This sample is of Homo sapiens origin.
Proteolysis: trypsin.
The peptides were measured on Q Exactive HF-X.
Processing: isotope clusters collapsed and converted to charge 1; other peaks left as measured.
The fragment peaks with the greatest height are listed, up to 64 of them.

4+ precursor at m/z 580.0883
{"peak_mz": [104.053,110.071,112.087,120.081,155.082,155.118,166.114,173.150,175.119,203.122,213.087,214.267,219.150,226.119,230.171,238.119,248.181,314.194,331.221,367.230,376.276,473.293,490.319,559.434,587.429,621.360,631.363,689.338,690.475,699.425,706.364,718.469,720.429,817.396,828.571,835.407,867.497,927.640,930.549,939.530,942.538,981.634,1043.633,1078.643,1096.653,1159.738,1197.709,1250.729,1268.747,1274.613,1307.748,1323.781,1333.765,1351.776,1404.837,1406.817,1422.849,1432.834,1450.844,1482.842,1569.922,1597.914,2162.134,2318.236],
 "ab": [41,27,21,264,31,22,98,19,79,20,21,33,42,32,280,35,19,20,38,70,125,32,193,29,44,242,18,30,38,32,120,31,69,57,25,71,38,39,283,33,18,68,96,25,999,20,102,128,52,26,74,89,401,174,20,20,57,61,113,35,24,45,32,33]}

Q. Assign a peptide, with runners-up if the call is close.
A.
- [TMT6plex]-HVGK[TMT6plex]TDPGTVFVMNK[TMT6plex]	99%

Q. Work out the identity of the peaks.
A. imm(M) = 104.053, imm(H) = 110.071, imm(F) = 120.081, internal PG = 155.082, internal DP = 213.087, tag ion = 230.171, b1 = 367.230, y1 = 376.276, y2-NH3 = 473.293, y2 = 490.319, y3 = 621.360, internal GK[TMT6plex]TD = 631.363, y4 = 720.429, y5 = 867.497, b5 = 981.634, b6-H2O = 1078.643, b6 = 1096.653, b8 = 1250.729, a9 = 1323.781, b9-H2O = 1333.765, b9 = 1351.776, a10 = 1422.849, b10-H2O = 1432.834, b10 = 1450.844, a11 = 1569.922, b11 = 1597.914

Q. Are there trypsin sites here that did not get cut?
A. The missed-cleavage count is 1, with no cut after K4.

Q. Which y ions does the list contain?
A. y1, y2, y3, y4 and y5.

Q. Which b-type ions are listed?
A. b1, b5, b6, b8, b9, b10 and b11.

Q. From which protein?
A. Large ribosomal subunit protein mL39 (MRPL39, Q9NYK5), residues 69 to 83.